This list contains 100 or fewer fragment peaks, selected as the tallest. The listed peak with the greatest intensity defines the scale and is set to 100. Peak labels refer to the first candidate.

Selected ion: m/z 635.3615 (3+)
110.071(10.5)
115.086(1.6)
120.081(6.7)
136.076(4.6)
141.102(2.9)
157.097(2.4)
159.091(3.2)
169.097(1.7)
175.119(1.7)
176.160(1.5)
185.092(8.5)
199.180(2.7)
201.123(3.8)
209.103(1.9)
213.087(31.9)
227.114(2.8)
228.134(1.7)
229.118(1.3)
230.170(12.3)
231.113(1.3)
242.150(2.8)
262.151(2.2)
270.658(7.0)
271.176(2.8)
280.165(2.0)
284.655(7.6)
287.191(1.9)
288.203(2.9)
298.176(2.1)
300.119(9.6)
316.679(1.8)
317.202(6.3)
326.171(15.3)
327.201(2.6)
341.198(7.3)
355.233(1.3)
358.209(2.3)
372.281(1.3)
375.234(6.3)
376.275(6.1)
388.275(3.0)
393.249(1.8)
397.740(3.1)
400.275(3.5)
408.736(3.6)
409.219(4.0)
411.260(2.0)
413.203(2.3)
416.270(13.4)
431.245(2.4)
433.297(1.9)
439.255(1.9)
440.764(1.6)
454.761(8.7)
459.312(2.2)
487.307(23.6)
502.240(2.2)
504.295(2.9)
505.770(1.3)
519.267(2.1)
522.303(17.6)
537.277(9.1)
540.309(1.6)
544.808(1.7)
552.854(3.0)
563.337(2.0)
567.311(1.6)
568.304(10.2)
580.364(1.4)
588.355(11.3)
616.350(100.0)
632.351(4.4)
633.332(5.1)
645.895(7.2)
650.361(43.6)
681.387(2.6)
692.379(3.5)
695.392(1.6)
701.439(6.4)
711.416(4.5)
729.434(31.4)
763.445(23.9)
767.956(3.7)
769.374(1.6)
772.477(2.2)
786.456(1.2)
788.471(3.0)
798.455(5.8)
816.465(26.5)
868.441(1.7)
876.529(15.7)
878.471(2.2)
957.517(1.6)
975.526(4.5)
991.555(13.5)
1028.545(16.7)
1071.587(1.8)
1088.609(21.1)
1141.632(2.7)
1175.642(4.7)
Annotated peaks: {"y(2)": 288.20, "y(3)": 375.23, "y(4)": 522.30, "y(5)": 650.36, "y(6)": 763.45, "y(7)": 876.53, "y(8)": 991.56, "y(9)": 1088.61, "y(9)^2": 544.81, "y(10)": 1175.64, "b(1)": 317.20, "b(2)": 416.27, "b(3)": 487.31, "b(4)": 616.35, "b(5)": 729.43, "b(6)": 816.47, "b(8)": 1028.55, "b(9)": 1141.63, "y(2)-NH3": 271.18, "y(3)-NH3": 358.21, "y(4)-H2O": 504.30, "y(5)-H2O": 632.35, "y(5)-NH3": 633.33, "y(5)-H2O^2": 316.68, "y(9)-NH3": 1071.59, "b(5)-H2O": 711.42, "b(6)-H2O": 798.46, "b(14)-NH3^2": 878.47, "a(2)": 388.28, "a(3)": 459.31, "a(4)": 588.36, "a(5)": 701.44, "a(6)": 788.47, "int(SP-CO)": 157.10, "int(SP)": 185.09, "int(IS)": 201.12, "int(PD)": 213.09, "int(DL)": 229.12, "int(IQ)": 242.15, "int(ISP-H2O)": 280.17, "int(ISP)": 298.18, "int(SPD)": 300.12, "int(PDL)": 326.17, "int(LIQ)": 355.23, "int(ISPD)": 413.20, "int(PDLI)": 439.26, "int(QFSR)": 519.27, "int(PDLIQ)": 567.31, "F immonium": 120.08, "tag ion": 230.17}
Proposed sequence: [TMT6plex]-SVAEISPDLIQFSRL (very strong, 99%)
Calculated monoisotopic mass: 1903.0618 Da | Precursor mass error: +0.5 ppm | Bond coverage: 13 of 14 | Protein's organism: Mus musculus

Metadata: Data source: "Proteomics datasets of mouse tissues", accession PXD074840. Organism of origin: Mus musculus. The sample: strain: C57BL/6N; sex: male and female mixed in TMT set. Enzymatic digestion was performed using trypsin. Run on Orbitrap Exploris 240, fragmented with HCD.